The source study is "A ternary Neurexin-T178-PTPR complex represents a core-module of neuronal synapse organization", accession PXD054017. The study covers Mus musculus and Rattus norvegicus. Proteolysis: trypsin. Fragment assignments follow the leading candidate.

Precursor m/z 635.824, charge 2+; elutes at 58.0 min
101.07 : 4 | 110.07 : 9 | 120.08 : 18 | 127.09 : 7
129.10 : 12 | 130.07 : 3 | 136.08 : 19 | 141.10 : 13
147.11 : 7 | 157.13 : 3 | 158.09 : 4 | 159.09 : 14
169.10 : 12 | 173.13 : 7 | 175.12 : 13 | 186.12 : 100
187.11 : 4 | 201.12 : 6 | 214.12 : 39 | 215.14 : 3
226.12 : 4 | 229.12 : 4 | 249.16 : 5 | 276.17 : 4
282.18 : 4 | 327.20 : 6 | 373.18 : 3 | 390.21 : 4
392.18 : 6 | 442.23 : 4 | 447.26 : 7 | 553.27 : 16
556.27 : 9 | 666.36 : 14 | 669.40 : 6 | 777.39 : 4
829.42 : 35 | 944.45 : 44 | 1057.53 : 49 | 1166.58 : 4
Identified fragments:
y1: 175.12
y2: 276.17
y3: 390.21
y4: 553.27
y5: 666.36
y6: 829.42
y7: 944.45
y8: 1057.53
b2: 214.12
b3: 327.20
b4: 442.23
y1-17: 158.09
y3-17: 373.18
a2: 186.12
internal-ID-28: 201.12
internal-ID: 229.12
internal-IDY: 392.18
Imm-Y: 136.08
Rank 1: NVIDYIYNTR [0.99]
Monoisotopic mass: 1269.6354 Da | Intensity explained: 70% | Bond coverage: 8 of 9 | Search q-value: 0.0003 | Neutral mass: 1269.633 Da | Stretches of unproven order: N1-V2